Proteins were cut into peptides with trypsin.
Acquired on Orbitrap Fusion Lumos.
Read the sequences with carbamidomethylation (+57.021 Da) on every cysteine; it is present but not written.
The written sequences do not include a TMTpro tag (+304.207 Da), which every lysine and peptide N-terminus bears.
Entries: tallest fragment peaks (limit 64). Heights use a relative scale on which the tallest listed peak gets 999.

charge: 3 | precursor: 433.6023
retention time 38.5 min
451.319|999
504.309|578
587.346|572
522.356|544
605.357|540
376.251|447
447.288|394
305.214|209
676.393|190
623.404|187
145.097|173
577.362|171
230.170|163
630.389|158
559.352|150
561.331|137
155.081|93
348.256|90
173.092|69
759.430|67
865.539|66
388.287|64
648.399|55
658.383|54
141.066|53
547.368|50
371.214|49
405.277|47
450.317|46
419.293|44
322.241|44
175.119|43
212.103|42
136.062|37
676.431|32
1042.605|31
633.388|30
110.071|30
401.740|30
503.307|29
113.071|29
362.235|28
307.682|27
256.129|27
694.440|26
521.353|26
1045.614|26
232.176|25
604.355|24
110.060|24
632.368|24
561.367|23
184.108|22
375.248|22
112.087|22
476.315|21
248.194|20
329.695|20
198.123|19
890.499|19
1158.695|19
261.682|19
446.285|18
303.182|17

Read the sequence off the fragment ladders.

From precursor m/z 433.6023 and charge 3+, the neutral mass comes to 1297.785 Da.

Starting from water plus a proton (19.018), the y series reads from the C-terminus:
y1 451.319: +432.301 = K(+304.21)
y2 522.356: +71.037 = A
y3 623.404: +101.048 = T
y4 694.440: +71.036 = A
From the last y ion to the whole peptide (MH+): 604.35 = a gap of unknown composition

b ladder from the N-terminus, baseline proton = 1.007:
b1 376.251: +375.244 = A with the terminal +304.21
b2 447.288: +71.037 = A
b3 504.309: +57.021 = G
b4 605.357: +101.048 = T
b5 676.393: +71.036 = A
Delta (MH+ - H2O - last b): 604.39 = a gap of unknown composition

The matching sequence is AAGTATAK, which has a calculated mass of 1297.785 Da.

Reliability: 99%
Matched peaks:
  145.097 internal-TA-CO
  155.081 internal-TA-H2O
  173.092 internal-TA
  261.682 y2++
  305.214 cleaved tag
  348.256 a1+
  376.251 b1+
  419.293 a2+
  447.288 b2+
  451.319 y1+
  476.315 a3+
  504.309 b3+
  522.356 y2+
  577.362 a4+
  587.346 b4-H2O+
  605.357 b4+
  623.404 y3+
  648.399 a5+
  658.383 b5-H2O+
  676.393 b5+
  676.431 y4-H2O+
  694.440 y4+
  759.430 b6-H2O+